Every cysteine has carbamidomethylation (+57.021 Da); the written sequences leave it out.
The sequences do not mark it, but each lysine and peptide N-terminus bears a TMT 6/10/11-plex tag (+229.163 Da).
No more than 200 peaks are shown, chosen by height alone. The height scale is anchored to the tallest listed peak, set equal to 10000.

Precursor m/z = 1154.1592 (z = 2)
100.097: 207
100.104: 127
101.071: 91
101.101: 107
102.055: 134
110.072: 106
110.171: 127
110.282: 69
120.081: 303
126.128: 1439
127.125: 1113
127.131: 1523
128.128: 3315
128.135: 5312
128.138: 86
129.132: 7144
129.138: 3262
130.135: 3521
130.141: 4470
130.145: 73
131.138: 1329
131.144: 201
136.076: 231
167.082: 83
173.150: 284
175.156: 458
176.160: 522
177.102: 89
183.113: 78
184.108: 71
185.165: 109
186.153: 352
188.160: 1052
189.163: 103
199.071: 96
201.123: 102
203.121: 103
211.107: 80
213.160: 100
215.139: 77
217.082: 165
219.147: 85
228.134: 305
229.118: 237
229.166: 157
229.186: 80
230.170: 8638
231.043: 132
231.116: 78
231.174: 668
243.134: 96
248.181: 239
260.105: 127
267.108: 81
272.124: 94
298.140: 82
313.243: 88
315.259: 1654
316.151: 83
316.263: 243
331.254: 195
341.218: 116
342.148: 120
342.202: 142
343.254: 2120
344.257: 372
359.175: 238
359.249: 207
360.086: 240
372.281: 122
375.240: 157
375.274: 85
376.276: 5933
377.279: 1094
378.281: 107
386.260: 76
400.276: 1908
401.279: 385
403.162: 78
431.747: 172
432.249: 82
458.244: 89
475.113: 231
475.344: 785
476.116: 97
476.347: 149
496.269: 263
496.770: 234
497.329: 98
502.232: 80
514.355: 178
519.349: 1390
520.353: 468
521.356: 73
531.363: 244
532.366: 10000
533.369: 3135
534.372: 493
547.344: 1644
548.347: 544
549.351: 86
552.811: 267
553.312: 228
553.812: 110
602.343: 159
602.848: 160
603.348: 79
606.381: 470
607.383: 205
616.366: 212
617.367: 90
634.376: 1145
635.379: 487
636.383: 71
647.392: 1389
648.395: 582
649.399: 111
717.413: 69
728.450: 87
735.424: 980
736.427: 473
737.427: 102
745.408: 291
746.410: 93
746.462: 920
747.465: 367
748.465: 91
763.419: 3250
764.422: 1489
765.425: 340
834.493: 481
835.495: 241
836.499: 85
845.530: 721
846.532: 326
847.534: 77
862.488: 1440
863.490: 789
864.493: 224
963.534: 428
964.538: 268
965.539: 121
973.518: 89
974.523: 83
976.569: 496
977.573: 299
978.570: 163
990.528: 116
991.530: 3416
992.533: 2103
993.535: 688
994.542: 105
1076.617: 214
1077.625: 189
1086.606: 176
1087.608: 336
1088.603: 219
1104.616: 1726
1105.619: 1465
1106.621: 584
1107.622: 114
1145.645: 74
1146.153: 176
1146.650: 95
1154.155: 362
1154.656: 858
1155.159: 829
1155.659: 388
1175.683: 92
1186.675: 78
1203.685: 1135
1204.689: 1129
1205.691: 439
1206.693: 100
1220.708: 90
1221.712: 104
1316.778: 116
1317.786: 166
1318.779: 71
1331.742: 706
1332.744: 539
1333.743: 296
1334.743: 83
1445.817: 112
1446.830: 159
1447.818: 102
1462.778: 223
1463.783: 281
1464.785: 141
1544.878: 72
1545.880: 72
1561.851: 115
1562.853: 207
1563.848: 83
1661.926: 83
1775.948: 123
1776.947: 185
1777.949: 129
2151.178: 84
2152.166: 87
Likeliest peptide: LGFSEVELVQMVVDGVK
Probability correct: 99%
Modified residues: only the fixed ones | Calculated mass: 2306.2962 Da | Explained intensity: 93% | Bond coverage: 16 of 16 | Protein match: Creatine kinase B-type (Ckb, Q04447) | Residues the ladder does not order: none
Peak annotations: [(376.276, "y1"), (475.344, "y2"), (532.366, "y3"), (647.392, "y4"), (746.462, "y5"), (845.530, "y6"), (976.569, "y7"), (1316.778, "y10"), (1445.817, "y11"), (1544.878, "y12"), (343.254, "b1"), (400.276, "b2"), (547.344, "b3"), (634.376, "b4"), (763.419, "b5"), (862.488, "b6"), (991.530, "b7"), (1104.616, "b8"), (1203.685, "b9"), (1331.742, "b10"), (1462.778, "b11"), (1561.851, "b12"), (1775.948, "b14"), (359.249, "y1-NH3"), (514.355, "y3-H2O"), (728.450, "y5-H2O"), (1087.608, "y8-NH3"), (1186.675, "y9-NH3"), (616.366, "b4-H2O"), (745.408, "b5-H2O"), (973.518, "b7-H2O"), (1086.606, "b8-H2O"), (315.259, "a1"), (372.281, "a2"), (519.349, "a3"), (606.381, "a4"), (735.424, "a5"), (834.493, "a6"), (963.534, "a7"), (1076.617, "a8"), (1175.683, "a9"), (1145.645, "prec-NH3^2"), (1154.155, "prec^2"), (185.165, "int. LV-CO"), (199.071, "int. SE-H2O"), (201.123, "int. EV-CO"), (203.121, "int. MV-CO"), (211.107, "int. EV-H2O"), (213.160, "int. LV"), (215.139, "int. EL-CO"), (217.082, "int. SE"), (228.134, "int. VQ"), (229.118, "int. EV"), (231.116, "int. MV"), (243.134, "int. EL"), (260.105, "int. QM"), (272.124, "int. VDG"), (298.140, "int. SEV-H2O"), (316.151, "int. SEV"), (341.218, "int. LVQ"), (342.202, "int. VEL"), (359.175, "int. VQM"), (458.244, "int. VQMV"), (101.071, "imm(Q)"), (102.055, "imm(E)"), (120.081, "imm(F)"), (230.170, "intact tag"), (126.128, "tag reporter"), (127.125, "tag reporter"), (127.131, "tag reporter"), (128.128, "tag reporter"), (128.135, "tag reporter"), (128.138, "tag reporter"), (129.132, "tag reporter"), (129.138, "tag reporter"), (130.135, "tag reporter"), (130.141, "tag reporter"), (130.145, "tag reporter"), (131.138, "tag reporter"), (131.144, "tag reporter"), (231.174, "intact tag 13C"), (316.263, "a1 13C"), (344.257, "b1 13C"), (377.279, "y1 13C"), (378.281, "y1 13C2"), (401.279, "b2 13C"), (476.347, "y2 13C"), (520.353, "a3 13C"), (521.356, "a3 13C2"), (533.369, "y3 13C"), (534.372, "y3 13C2"), (548.347, "b3 13C"), (549.351, "b3 13C2"), (607.383, "a4 13C"), (617.367, "b4-H2O 13C"), (635.379, "b4 13C"), (636.383, "b4 13C2"), (648.395, "y4 13C"), (649.399, "y4 13C2"), (736.427, "a5 13C"), (737.427, "a5 13C2"), (746.410, "b5-H2O 13C"), (747.465, "y5 13C"), (748.465, "y5 13C2"), (764.422, "b5 13C"), (765.425, "b5 13C2"), (835.495, "a6 13C"), (836.499, "a6 13C2"), (846.532, "y6 13C"), (847.534, "y6 13C2"), (863.490, "b6 13C"), (864.493, "b6 13C2"), (964.538, "a7 13C"), (965.539, "a7 13C2"), (974.523, "b7-H2O 13C"), (977.573, "y7 13C"), (978.570, "y7 13C2"), (992.533, "b7 13C"), (993.535, "b7 13C2"), (994.542, "b7 13C3"), (1077.625, "a8 13C"), (1088.603, "y8-NH3 13C"), (1105.619, "b8 13C"), (1106.621, "b8 13C2"), (1107.622, "b8 13C3"), (1146.153, "prec-NH3^2 13C"), (1146.650, "prec-NH3^2 13C2"), (1154.656, "prec^2 13C"), (1155.159, "prec^2 13C2"), (1155.659, "prec^2 13C3"), (1204.689, "b9 13C"), (1205.691, "b9 13C2"), (1206.693, "b9 13C3"), (1317.786, "y10 13C"), (1318.779, "y10 13C2"), (1332.744, "b10 13C"), (1333.743, "b10 13C2"), (1334.743, "b10 13C3"), (1446.830, "y11 13C"), (1463.783, "b11 13C"), (1464.785, "b11 13C2"), (1545.880, "y12 13C"), (1562.853, "b12 13C"), (1563.848, "b12 13C2"), (1776.947, "b14 13C"), (1777.949, "b14 13C2")]

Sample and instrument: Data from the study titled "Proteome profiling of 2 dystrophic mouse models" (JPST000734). The sample was prepared from Mus musculus. Sample details: strain: C57BL/6 background; material: tibialis anterior muscle; health: mixed: healthy and Duchenne muscular dystrophy models; multiplexed genotypes: wild type, mdx, mdx52 (3 mice each); fraction: IEF fraction 27. Digestion: trypsin. Instrument used: Q Exactive. Fragmentation used: HCD.